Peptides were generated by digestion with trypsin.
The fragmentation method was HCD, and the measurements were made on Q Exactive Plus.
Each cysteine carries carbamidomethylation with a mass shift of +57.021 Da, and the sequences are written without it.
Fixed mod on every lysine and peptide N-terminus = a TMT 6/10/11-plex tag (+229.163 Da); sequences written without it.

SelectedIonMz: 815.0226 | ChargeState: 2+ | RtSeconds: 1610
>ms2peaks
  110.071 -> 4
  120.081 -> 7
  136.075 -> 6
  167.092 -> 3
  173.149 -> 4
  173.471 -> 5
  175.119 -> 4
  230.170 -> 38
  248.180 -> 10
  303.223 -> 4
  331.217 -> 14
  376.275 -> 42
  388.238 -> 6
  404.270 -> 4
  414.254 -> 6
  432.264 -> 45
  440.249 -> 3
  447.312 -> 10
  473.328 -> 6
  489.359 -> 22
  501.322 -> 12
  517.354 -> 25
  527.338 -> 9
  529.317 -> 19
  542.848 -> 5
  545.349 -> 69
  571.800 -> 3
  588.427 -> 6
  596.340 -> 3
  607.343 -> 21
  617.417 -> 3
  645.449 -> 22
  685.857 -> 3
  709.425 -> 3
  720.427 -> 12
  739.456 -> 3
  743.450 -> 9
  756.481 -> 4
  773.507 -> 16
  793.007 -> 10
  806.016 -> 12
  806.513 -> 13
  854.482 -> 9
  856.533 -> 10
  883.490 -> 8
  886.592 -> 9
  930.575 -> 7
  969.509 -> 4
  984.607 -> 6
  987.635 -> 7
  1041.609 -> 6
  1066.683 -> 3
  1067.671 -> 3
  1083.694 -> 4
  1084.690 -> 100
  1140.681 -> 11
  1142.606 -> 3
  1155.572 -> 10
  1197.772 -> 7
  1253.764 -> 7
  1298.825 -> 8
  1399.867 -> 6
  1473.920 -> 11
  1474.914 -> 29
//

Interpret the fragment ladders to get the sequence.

In neutral form, the 2+ precursor at m/z 815.0226 has a mass of 1628.031 Da.

Series: y; read from: C-terminus; start: water plus a proton (19.018):
y1 376.275: +357.257 = K(+229.16)
y2 489.359: +113.084 = L/I
y3 588.427: +99.068 = V
y4 645.449: +57.022 = G
y5 773.507: +128.058 = Q
y6 886.592: +113.085 = L/I
y7 987.635: +101.043 = T
y8 1084.690: +97.055 = P
y9 1197.772: +113.082 = L/I
y10 1298.825: +101.053 = T
Intact peptide (MH+) less the final y ion: 330.21 = T with the terminal +229.16

b series, read from the N-terminus, beginning at a proton (1.007):
b1 331.217: +330.210 = T with the terminal +229.16
b2 432.264: +101.047 = T
b3 545.349: +113.085 = L/I
b5 743.450: +198.101 = possibly P + T
b6 856.533: +113.083 = L/I
b8 1041.609: +185.076 = possibly A + N, or G + Q
b9 1140.681: +99.072 = V
b10 1253.764: +113.083 = L/I
The last b ion falls 357.26 short of MH+ minus water, which corresponds to K(+229.16)

With a calculated mass of 1628.028 Da, TTIPTLQGVIK is the matched peptide. Telling L from I takes more than these masses.

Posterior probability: 99%
Fragment matches: 376.28: y1 | 489.36: y2 | 588.43: y3 | 645.45: y4 | 773.51: y5 | 886.59: y6 | 987.64: y7 | 1084.69: y8 | 542.85: y8++ | 1197.77: y9 | 1298.83: y10 | 331.22: b1 | 432.26: b2 | 545.35: b3 | 743.45: b5 | 856.53: b6 | 1041.61: b8 | 1140.68: b9 | 1253.76: b10 | 756.48: y5-NH3 | 1066.68: y8-H2O | 1067.67: y8-NH3 | 414.25: b2-H2O | 527.34: b3-H2O | 303.22: a1 | 404.27: a2 | 517.35: a3 | 806.02: prec-H2O++ | 806.51: prec-NH3++ | 440.25: internal-PTLQ | 596.34: internal-PTLQGV | 230.17: tag ion